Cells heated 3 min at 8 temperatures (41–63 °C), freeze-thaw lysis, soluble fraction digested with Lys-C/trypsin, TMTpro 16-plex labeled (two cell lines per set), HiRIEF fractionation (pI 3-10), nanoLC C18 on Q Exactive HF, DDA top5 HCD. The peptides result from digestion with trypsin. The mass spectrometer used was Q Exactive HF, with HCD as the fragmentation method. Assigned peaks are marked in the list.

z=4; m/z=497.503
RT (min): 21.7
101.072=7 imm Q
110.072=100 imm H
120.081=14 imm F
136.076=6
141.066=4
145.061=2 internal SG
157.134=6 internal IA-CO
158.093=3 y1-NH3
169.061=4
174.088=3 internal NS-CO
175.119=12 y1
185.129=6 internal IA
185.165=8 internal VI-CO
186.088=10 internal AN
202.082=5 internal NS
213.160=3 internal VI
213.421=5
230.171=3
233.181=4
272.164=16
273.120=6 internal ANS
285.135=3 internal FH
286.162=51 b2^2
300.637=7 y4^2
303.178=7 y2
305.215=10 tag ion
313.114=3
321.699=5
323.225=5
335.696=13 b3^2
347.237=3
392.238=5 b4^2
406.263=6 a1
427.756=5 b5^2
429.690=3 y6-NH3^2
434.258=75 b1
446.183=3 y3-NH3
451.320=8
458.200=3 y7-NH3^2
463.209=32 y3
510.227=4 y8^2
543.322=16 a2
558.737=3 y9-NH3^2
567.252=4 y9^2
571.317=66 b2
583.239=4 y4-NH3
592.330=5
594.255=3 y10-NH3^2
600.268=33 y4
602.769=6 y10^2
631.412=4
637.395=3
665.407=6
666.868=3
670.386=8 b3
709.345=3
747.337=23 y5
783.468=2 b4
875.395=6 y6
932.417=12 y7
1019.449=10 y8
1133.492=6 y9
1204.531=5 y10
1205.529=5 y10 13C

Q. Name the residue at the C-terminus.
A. It is arginine (R).

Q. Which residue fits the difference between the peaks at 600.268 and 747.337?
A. Measured gap 147.069 versus residue mass 147.068: a match to phenylalanine (F).

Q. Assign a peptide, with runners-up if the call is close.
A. (tmtpro)-EHVIANSGQFHC(cam)QR
Assignment confidence: 99%
Close rivals: -

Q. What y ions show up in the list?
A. y1, y2, y3, y4, y5, y6, y7, y8, y9 and y10.

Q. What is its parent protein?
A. Nck-associated protein 1-like (NCKAP1L, P55160), residues 327 to 340.

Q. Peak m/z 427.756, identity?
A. The identity of the m/z 427.756 peak is b5^2: the first 5 residues (EHVIA), charge 2+.

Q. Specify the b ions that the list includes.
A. b1, b2, b3, b4 and b5.